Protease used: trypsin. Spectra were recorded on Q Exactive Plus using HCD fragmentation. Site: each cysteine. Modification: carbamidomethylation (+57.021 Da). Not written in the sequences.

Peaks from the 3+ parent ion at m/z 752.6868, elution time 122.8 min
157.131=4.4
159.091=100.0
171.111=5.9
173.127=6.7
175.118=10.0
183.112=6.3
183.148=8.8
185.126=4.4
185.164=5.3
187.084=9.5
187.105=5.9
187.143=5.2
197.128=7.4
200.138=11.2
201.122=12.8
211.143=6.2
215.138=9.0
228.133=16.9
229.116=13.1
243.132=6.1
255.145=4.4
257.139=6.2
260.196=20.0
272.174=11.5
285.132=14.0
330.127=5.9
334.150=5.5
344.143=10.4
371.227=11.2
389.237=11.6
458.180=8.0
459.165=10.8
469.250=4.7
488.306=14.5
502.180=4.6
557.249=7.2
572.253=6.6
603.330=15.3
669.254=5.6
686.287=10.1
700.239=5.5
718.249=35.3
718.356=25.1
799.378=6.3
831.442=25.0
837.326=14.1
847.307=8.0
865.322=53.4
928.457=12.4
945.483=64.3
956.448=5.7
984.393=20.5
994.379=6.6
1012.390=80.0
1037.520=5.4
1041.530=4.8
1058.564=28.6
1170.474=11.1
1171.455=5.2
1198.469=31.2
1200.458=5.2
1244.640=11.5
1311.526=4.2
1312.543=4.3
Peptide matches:
- HFGCTDFFWINLDDVEIK, near certain
Chemical formula: C105H146N24O30S
Calculated monoisotopic mass: 2255.0357 Da
Mass error: +1.3 ppm
Backbone bonds with an ion: 13 of 17
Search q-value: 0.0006
Neutral mass: 2255.039 Da
Residues the ladder does not order: H1-F2, G3-C4, T5-D6, I17-K18
Marked peaks: imm(W) at 159.091; int IN-CO at 200.138; int LD-CO at 201.122; int EI-CO at 215.138; int IN at 228.133; int LD at 229.116; int EI at 243.132; a2 at 257.139; y2 at 260.196; b2 at 285.132; int DDV at 330.127; int FW at 334.150; int LDD at 344.143; y3-H2O at 371.227; y3 at 389.237; int DDVE at 459.165; y4 at 488.306; b4 at 502.180; y5 at 603.330; b6-H2O at 700.239; b6 at 718.249; y6 at 718.356; y7 at 831.442; a7 at 837.326; b7-H2O at 847.307; b7 at 865.322; y8-NH3 at 928.457; y8 at 945.483; a8 at 984.393; b8-H2O at 994.379; b8 at 1012.390; y9-NH3 at 1041.530; y9 at 1058.564; a9 at 1170.474; b9 at 1198.469; y10 at 1244.640